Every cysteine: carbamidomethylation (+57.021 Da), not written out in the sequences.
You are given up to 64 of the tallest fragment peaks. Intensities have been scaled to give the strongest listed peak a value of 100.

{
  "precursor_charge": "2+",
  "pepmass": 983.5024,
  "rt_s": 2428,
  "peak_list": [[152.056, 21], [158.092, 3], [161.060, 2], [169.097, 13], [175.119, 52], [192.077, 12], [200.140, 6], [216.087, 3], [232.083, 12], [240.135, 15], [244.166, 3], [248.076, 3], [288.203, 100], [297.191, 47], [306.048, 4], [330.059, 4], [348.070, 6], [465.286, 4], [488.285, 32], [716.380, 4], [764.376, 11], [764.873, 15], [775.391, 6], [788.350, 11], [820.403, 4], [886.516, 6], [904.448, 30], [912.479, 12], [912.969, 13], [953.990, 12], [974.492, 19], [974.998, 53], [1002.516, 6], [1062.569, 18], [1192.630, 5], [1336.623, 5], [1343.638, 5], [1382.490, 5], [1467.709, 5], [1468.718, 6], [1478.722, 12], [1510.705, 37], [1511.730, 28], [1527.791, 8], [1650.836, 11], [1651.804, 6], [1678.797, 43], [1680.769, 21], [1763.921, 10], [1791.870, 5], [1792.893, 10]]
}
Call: AAPAKPAPSRDEASEAEIR 0.90
Modifications: none; Elemental formula: C82H136N26O30; Precursor error: -0.7 ppm; Cleavages seen: 8 of 18; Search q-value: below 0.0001; Species: Ruegeria pomeroyi; Residues the ladder does not order: A4-K5, P6-D11, A13-E15, A16-E17
Assignments: y1 at 175.119 | y2 at 288.203 | y4 at 488.285 | y7 at 775.391 | y8 at 904.448 | y14 2+ at 764.376 | y17 2+ at 912.479 | b3 at 240.135 | b11 at 1062.569 | b15 at 1478.722 | b17 at 1678.797 | b18 at 1791.870 | y1-NH3 at 158.092 | y14-NH3 at 1510.705 | parent-H2O 2+ at 974.492 | parent-NH3 2+ at 974.998 | int AP at 169.097 | int AK at 200.140 | int PAK at 297.191 | y14 2+ isotope at 764.873

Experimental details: Species in the dataset: Alteromonas macleodii and Ruegeria pomeroyi DSS-3. The sample: strain: DSS-3; material: cells; medium: glucose + acetate. The digesting enzyme was trypsin. The instrument was Orbitrap Fusion.